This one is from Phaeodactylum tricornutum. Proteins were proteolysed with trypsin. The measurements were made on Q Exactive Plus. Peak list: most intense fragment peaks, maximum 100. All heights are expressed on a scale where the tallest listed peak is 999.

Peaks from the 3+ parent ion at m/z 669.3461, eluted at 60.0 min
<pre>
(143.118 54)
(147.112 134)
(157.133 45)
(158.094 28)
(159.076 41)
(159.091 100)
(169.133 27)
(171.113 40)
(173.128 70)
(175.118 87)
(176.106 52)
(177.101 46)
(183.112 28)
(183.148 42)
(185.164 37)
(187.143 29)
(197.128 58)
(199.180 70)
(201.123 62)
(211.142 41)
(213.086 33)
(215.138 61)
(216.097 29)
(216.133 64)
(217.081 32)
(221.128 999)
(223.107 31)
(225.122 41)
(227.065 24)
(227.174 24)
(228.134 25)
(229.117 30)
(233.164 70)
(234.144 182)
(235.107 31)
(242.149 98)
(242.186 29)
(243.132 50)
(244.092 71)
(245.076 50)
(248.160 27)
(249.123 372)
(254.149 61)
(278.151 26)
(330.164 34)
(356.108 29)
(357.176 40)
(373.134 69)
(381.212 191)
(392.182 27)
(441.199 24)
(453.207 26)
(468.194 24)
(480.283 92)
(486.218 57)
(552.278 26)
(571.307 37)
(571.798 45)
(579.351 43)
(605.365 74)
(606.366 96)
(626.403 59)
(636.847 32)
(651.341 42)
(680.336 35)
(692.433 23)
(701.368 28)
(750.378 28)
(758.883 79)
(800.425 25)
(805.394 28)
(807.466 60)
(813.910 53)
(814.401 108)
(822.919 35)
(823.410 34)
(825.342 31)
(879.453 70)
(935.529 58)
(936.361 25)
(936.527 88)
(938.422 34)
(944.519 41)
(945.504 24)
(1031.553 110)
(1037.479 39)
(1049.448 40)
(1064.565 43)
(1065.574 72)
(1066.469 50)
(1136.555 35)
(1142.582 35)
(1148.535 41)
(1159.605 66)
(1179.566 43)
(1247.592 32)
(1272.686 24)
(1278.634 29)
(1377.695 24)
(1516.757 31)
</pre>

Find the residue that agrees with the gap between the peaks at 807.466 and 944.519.
Subtraction gives 137.053, which matches the residue mass of histidine (H) (137.059).

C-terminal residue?
K = lysine.

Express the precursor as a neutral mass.
Subtract 1.00728 from the m/z and multiply the result by 3: 2005.016 Da.

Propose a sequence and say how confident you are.
TFIQDEIQSHDIVVFSK
Certainty: 99%

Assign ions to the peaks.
[(147.112, "y1"), (201.123, "internal-DI-CO"), (215.138, "internal-EI-CO"), (216.097, "internal-QS"), (216.133, "y2-H2O"), (217.081, "internal-DE-CO"), (221.128, "a2"), (225.122, "internal-EI-H2O"), (227.065, "internal-DE-H2O"), (229.117, "internal-DI"), (234.144, "y2"), (235.107, "internal-FS"), (242.149, "internal-IQ"), (243.132, "internal-EI"), (244.092, "internal-QD"), (245.076, "internal-DE"), (249.123, "b2"), (357.176, "internal-IQD"), (373.134, "internal-QDE"), (381.212, "y3"), (453.207, "internal-SHDI"), (480.283, "y4"), (486.218, "internal-IQDE"), (571.307, "y10-H2O++"), (571.798, "y10-NH3++"), (579.351, "y5"), (636.847, "y11++"), (692.433, "y6"), (701.368, "y12++"), (750.378, "y13-NH3++"), (758.883, "y13++"), (807.466, "y7"), (813.910, "y14-H2O++"), (814.401, "y14-NH3++"), (822.919, "y14++"), (879.453, "y15++"), (944.519, "y8"), (1031.553, "y9"), (1142.582, "y10-NH3"), (1159.605, "y10"), (1272.686, "y11"), (1516.757, "y13")]

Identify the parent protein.
Uncharacterized protein (PTTT1_LOCUS17267, A0A8J9X2Z9), residues 7 to 23.

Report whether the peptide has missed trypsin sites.
No, none.